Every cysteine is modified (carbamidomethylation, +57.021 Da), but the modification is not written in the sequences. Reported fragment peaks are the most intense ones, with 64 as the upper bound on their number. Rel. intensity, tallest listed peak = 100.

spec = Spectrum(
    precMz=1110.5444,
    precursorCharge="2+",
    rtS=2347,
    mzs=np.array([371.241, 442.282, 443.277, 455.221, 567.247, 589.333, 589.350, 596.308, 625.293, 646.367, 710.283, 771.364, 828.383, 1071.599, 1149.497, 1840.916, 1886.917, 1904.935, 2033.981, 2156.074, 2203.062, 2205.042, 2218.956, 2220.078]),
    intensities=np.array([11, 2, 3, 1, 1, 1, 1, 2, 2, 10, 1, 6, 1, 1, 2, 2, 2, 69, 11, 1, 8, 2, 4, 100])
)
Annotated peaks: 371.241 (y3 +PVR), 442.282 (y4 +A), 589.350 (y5 +F), 646.367 (y6 +G), 1071.599 (y10), 1904.935 (y18), 2033.981 (y19 +E), 771.364 (b7), 828.383 (b8 +G), 1149.497 (b11 +SM[+15.9949]S), 1886.917 (y18-H2O), 2220.078 (parent)
First choice: SVEPPNFGSM[+15.9949]SPTNIGFAPVR - 0.90
Calculated mass: 2219.0681 Da; Share of listed intensity explained: 88%; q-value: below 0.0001; Protein's organism: Caulobacter vibrioides

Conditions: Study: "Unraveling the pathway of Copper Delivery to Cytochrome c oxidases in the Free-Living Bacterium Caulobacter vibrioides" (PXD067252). The sample was obtained from Caulobacter vibrioides NA1000. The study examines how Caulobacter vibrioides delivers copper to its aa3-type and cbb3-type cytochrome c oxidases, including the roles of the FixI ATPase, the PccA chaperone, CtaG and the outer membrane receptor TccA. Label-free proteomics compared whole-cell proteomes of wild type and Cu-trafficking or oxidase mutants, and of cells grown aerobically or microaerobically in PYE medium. Sample details: strain: NA1000; material: whole cells. Proteolysis was carried out with trypsin. The mass spectrometer used for acquisition was timsTOF Pro.